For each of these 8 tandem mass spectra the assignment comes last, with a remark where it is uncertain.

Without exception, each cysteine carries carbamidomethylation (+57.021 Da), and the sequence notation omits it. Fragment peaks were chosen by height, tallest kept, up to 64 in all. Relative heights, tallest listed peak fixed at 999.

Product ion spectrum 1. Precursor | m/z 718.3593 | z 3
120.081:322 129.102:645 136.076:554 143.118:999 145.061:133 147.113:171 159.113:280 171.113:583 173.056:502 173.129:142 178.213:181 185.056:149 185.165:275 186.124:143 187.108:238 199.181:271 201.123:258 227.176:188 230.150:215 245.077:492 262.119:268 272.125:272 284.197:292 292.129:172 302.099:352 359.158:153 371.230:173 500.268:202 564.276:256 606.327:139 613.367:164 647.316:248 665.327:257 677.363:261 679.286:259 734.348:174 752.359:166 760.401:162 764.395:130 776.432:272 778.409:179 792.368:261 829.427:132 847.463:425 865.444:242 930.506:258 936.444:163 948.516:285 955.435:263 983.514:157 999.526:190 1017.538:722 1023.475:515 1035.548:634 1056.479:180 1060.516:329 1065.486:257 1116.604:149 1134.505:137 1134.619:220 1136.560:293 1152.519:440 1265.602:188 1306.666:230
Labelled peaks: 865.444 y7 | 171.113 b1 +(ac)-K | 284.197 b2 +I | 564.276 b4 +IS(ph) | 677.363 b5 +L | 776.432 b6 +V | 847.463 b7 +A | 227.176 y2-H2O | 930.506 b8-H3PO4 | 143.118 a1
Likeliest peptide: (ac)-KIIS(ph)LVAT(ph)IM(ox)ES(ph)KVPIL (fairly confident)
Explained intensity: 21%
Order not fixed by the main ion series: I3-S4, T8-M10, E11-L17

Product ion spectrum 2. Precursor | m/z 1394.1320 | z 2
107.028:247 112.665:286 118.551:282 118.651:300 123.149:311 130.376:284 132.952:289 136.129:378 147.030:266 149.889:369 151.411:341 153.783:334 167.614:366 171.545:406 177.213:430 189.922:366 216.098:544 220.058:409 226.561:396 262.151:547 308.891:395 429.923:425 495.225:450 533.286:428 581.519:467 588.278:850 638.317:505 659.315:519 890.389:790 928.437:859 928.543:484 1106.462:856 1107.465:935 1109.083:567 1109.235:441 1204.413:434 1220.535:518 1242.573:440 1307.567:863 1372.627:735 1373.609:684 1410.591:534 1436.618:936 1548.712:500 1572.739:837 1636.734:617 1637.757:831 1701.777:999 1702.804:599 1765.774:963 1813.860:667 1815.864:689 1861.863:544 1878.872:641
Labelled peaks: none made
Likeliest peptide: unidentified

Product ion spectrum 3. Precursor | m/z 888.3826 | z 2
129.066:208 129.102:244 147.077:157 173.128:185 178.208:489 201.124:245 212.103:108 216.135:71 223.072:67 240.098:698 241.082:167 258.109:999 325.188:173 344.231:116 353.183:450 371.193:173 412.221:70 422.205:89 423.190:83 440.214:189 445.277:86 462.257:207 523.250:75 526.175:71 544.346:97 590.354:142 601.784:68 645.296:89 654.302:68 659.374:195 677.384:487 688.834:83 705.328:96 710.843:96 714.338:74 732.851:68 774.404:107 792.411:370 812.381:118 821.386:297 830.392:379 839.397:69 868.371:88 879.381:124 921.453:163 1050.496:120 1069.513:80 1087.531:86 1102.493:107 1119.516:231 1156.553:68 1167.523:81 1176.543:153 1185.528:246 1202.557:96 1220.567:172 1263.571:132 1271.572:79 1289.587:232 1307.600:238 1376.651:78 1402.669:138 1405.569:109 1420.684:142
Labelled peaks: 462.257 y4 | 590.354 y5 +K | 677.384 y6 +S | 792.411 y7 +N(deam) | 921.453 y8 +E | 1050.496 y9 +E | 1405.569 y12 +STS(ph) | 258.109 b2 +EQ | 371.193 b3 +L | 659.374 y6-H2O | 774.404 y7-H2O | 1119.516 y10-H3PO4 | 1220.567 y11-H3PO4 | 1307.600 y12-H3PO4 | 654.302 y12-H3PO4(2+) | 1420.684 y13-H3PO4 | 710.843 y13-H3PO4(2+) | 240.098 b2-H2O | 241.082 b2-NH3 | 353.183 b3-H2O | 440.214 b4-H2O | 839.397 p-H3PO4(2+) | 879.381 p-H2O(2+) | 173.128 int(LS-CO) | 201.124 int(LS) | 216.135 int(SK) | 344.231 int(SKK) | 445.277 int(SKKT)
Likeliest peptide: EQLSTS(ph)EEN(deam)SKKTVD (fairly confident); or EQLST(ph)SEEN(deam)SKKTVD (doubtful)
Localization is not certain.
Explained intensity: 57%
Order not fixed by the main ion series: E1-Q2, S4-S6, K12-D15

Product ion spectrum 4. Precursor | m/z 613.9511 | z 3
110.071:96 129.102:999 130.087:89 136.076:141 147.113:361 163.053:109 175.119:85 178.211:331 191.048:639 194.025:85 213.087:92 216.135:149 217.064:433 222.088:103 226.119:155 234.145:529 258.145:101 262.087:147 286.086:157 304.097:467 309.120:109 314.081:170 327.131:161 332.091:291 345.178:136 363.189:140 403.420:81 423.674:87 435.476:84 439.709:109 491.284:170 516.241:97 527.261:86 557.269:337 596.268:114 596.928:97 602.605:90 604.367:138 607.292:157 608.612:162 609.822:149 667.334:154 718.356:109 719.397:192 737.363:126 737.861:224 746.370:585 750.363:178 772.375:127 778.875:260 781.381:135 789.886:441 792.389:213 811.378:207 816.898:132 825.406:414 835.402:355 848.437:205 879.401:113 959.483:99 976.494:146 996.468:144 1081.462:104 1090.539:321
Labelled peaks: 147.113 y1 +K | 234.145 y2 +S | 363.189 y3 +E | 491.284 y4 +K | 604.367 y5 +L | 719.397 y6 +D | 848.437 y7 +E | 976.494 y8 +Q | 1090.539 y9 +N | 609.822 y10(2+) +K | 667.334 y11(2+) +D | 746.370 y13(2+) +GT | 789.886 y14(2+) +S | 825.406 y15(2+) +A | 129.102 y1-H2O | 130.087 y1-NH3 | 216.135 y2-H2O | 345.178 y3-H2O | 737.363 y13-H2O(2+) | 737.861 y13-NH3(2+) | 816.898 y15-NH3(2+) | 423.674 b8-NH3(2+)
Likeliest peptide: (ac)-M(ox)ASGTDKNQEDLKESK at M+1 (confident)
Explained intensity: 45%
Order not fixed by the main ion series: G4-T5

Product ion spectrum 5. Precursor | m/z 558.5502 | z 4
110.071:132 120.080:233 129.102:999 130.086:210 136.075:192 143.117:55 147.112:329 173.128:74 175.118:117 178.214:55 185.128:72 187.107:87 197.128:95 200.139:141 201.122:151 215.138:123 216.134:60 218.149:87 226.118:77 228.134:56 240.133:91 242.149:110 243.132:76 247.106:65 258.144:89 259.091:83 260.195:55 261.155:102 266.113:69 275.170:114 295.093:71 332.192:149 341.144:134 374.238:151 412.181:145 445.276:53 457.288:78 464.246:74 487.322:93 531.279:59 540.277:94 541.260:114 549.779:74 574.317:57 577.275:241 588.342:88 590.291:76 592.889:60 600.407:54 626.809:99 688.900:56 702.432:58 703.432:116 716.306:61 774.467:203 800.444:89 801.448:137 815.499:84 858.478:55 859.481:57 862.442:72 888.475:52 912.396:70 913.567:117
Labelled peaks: none made
Likeliest peptide: none found

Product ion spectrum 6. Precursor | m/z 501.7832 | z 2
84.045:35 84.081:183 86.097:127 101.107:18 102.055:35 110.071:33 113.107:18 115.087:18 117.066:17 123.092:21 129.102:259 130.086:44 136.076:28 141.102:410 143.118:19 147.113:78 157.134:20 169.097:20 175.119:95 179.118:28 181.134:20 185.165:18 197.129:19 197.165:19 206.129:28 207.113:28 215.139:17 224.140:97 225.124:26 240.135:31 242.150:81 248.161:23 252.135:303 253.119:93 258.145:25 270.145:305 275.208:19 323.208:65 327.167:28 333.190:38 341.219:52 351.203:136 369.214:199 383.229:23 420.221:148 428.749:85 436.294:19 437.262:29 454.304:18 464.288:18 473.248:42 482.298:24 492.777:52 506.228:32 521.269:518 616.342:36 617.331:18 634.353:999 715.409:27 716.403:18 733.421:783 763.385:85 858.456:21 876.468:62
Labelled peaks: 147.113 y1 +K | 270.145 b2 +(ac)-IN | 369.214 b3 +V | 482.298 b4 +L | 129.102 y1-H2O | 130.086 y1-NH3 | 617.331 y5-NH3 | 716.403 y6-NH3 | 252.135 b2-H2O | 253.119 b2-NH3 | 351.203 b3-H2O | 464.288 b4-H2O | 242.150 a2 | 341.219 a3 | 454.304 a4 | 492.777 p-H2O(2+) | 84.081 K-NH3 immonium | 86.097 L/I immonium | 101.107 K immonium
Likeliest peptide: (ac)-INVLLM(ox)NK (fairly confident)
Explained intensity: 32%
Order not fixed by the main ion series: I1-N2, L5-N7

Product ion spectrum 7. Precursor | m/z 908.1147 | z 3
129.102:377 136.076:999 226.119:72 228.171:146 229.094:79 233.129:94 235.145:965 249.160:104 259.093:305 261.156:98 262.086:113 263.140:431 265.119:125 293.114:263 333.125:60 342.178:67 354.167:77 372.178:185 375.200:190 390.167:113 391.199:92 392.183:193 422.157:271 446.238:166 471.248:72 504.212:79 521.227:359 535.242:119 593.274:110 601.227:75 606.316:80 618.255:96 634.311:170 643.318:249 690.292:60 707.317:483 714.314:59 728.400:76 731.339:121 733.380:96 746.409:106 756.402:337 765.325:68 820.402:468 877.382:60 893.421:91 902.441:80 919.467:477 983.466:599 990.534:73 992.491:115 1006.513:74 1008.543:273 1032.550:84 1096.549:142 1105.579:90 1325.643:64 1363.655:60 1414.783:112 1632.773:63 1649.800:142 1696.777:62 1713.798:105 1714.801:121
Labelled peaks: 261.156 y2 +NK | 375.200 y3 +N | 446.238 y4 +A | 593.274 y5 +M(ox) | 707.317 y6 +N | 820.402 y7 +I | 983.466 y8 +Y | 1096.549 y9 +L | 1713.798 y14 | 263.140 b2 +VY | 392.183 b3 +E | 521.227 b4 +E | 634.311 b5 +I | 733.380 b6 +V | 1008.543 b8 +KF | 129.102 y1-H2O | 643.318 y6-CH4SO | 690.292 y6-NH3 | 756.402 y7-CH4SO | 919.467 y8-CH4SO | 1032.550 y9-CH4SO | 1649.800 y14-CH4SO | 1696.777 y14-NH3 | 990.534 b8-H2O | 235.145 a2 | 606.316 a5 | 228.171 int(VK) | 229.094 int(NN) | 259.093 int(EE) | 262.086 int(NM(ox)) | 265.119 int(YE-CO) | 293.114 int(YE) | 333.125 int(NM(ox)A) | 342.178 int(NNL) | 354.167 int(EEI-H2O) | 372.178 int(EEI) | 390.167 int(PYE) | 391.199 int(NLY) | 422.157 int(YEE) | 471.248 int(EEIV) | 504.212 int(PYEN) | 535.242 int(YEEI) | 618.255 int(PYENN) | 731.339 int(PYENNL) | 136.076 Y immonium | 1714.801 y14 isotope
Likeliest peptide: VYEEIVKFPYENNLYINM(ox)ANNK at M+1 (fairly confident)
Explained intensity: 88%
Order not fixed by the main ion series: V1-Y2, K7-F8, P9-N13, N21-K22

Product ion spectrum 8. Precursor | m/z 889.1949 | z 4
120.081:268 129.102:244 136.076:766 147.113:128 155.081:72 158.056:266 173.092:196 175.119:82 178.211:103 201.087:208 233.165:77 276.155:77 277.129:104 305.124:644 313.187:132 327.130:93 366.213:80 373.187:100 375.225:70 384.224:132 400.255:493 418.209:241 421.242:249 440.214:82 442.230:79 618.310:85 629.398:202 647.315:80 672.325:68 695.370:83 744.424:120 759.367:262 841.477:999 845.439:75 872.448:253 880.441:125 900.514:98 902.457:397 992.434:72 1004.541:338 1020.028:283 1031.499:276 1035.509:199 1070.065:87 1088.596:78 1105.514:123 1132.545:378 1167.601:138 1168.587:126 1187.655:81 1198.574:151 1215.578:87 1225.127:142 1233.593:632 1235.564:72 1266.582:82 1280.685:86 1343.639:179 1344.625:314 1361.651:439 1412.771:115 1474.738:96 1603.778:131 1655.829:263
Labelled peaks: none made
Likeliest peptide: unknown

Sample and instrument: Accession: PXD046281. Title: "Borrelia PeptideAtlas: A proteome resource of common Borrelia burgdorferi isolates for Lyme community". Species sampled: Borreliella burgdorferi.